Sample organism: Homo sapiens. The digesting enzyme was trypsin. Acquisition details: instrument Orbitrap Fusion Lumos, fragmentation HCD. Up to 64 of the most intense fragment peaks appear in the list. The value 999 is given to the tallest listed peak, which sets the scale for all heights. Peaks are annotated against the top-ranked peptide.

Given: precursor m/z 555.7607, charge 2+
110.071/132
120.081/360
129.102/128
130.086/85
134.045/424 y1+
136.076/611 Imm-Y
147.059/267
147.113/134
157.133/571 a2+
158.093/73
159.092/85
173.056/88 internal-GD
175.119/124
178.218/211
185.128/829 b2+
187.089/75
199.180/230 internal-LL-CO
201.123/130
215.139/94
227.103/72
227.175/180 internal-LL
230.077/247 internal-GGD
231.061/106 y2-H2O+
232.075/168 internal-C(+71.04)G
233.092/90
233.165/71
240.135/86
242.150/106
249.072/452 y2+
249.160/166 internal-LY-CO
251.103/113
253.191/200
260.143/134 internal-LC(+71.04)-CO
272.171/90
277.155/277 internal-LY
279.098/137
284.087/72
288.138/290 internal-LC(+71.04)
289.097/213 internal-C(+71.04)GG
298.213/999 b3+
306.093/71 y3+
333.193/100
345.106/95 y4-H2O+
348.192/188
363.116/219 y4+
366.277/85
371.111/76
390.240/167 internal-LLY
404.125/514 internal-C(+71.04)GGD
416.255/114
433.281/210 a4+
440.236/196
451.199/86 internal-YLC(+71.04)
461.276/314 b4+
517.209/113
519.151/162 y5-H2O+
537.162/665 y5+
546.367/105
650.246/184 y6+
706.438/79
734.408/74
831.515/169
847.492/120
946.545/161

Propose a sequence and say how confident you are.
- ALLYLC(+71.04)GGDD, 0.90

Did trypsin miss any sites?
It has none.

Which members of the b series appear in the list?
b2, b3 and b4.

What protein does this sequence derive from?
Annexin A2 (ANXA2, P07355), residues 330 to 339 (other genes whose proteins hold it: 1).